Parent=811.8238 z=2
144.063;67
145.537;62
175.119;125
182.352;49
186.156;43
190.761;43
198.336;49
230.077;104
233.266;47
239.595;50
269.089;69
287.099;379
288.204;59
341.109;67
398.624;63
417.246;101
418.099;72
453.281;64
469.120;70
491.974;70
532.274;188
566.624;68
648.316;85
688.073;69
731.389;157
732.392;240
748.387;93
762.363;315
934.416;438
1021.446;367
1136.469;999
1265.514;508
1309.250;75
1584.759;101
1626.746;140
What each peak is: {"175.119": "y1 +R", "288.204": "y2 +L", "417.246": "y3 +E", "532.274": "y4 +D", "762.363": "y6 +TE", "934.416": "y8 +GD", "1021.446": "y9 +S", "1136.469": "y10 +D", "1265.514": "y11 +E", "230.077": "b2 +DN", "287.099": "b3 +G", "269.089": "b3-H2O", "341.109": "b4-NH3"}
Possible peptides:
  DNGAEDSGDTEDELR (prob. 99%)
Molecular formula: C61H95N19O33
Theoretical neutral mass: 1621.6340 Da
Precursor error: -0.6 ppm
Cleavages seen: 11 of 14
Protein: DNA repair protein XRCC1 (Xrcc1, Q60596)
Location: 478-492

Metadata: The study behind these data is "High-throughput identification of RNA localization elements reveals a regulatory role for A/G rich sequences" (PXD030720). Organism(s): Mus musculus. The sample: material: RNA pull-down eluate from differentiated neuronal cell lysate; extract: desthiobiotinylated RNA affinity purification. enzyme=trypsin. The mass spectrometer was Q Exactive HF. These are deconvoluted peaks, so an ion of higher charge, the precursor included, can appear at its 1+ m/z.